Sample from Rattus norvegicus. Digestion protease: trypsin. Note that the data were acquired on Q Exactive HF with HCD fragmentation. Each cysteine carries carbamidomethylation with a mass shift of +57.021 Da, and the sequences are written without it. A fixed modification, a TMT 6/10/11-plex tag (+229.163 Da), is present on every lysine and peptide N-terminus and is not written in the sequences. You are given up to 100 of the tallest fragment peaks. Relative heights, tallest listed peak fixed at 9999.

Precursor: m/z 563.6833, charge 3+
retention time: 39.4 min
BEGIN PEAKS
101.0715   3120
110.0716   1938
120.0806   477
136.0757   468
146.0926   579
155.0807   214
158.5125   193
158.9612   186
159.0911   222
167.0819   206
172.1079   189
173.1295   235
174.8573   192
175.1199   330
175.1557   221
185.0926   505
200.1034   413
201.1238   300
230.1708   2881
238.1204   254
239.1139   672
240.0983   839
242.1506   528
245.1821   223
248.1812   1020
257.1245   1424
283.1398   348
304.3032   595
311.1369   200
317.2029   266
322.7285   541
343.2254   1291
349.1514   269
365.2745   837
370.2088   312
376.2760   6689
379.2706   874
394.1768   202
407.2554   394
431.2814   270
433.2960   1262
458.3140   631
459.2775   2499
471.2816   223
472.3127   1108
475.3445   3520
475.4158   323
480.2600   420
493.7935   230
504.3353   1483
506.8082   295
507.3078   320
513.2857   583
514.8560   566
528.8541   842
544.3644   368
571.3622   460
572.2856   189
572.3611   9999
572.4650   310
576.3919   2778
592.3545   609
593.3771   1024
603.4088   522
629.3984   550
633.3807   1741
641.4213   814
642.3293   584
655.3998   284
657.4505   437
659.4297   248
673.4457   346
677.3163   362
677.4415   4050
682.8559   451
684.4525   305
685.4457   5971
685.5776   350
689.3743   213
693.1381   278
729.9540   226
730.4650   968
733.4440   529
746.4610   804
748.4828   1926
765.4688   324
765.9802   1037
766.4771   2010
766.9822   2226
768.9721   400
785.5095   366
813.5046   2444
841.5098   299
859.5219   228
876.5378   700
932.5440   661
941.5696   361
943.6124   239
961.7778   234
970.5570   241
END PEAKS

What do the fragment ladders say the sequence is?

Converting the precursor at m/z 563.6833 (3+) to neutral mass gives 1688.028 Da.

Reading from the C-terminal end, the y series starts at water plus a proton (19.018):
y1 376.2760: +357.2582 = K(+229.16)
y2 475.3445: +99.0685 = V
y3 576.3919: +101.0474 = T
y4 677.4415: +101.0496 = T
y5 748.4828: +71.0413 = A
y6 876.5378: +128.0550 = Q
From the final y ion to the whole peptide (MH+): 812.50 = residues left unassigned

b ladder as read from the N-terminus, with a proton (1.007) as the base:
b1 317.2029: +316.1956 = S with the terminal +229.16
b3 459.2775: +142.0746 = tentatively A + A
b4 572.3611: +113.0836 = L/I
b5 685.4457: +113.0846 = L/I
b6 813.5046: +128.0589 = Q
b7 941.5696: +128.0650 = Q

Combined: S(142.0746 Da)LLQQATTVK. These steps give only the mass of each gap. Read L as L or I.

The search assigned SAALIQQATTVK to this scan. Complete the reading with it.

142.0746: AA, 142.074 by calculation
The peptide's calculated mass is 1688.024 Da.

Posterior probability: 99%
Fragment ions: 101.0715: immonium Q, 172.1079: int(QA-CO), 173.1295: int(TV-CO), 200.1034: int(QA), 201.1238: int(TV), 230.1708: cleaved tag, 242.1506: int(IQ), 257.1245: int(QQ), 317.2029: b1, 370.2088: int(IQQ), 376.2760: y1, 431.2814: a3, 458.3140: y2-NH3, 459.2775: b3, 475.3445: y2, 493.7935: y7-H2O 2+, 544.3644: a4, 572.3611: b4, 576.3919: y3, 657.4505: a5, 659.4297: y4-H2O, 677.4415: y4, 685.4457: b5, 730.4650: y5-H2O, 748.4828: y5, 785.5095: a6, 813.5046: b6, 876.5378: y6, 941.5696: b7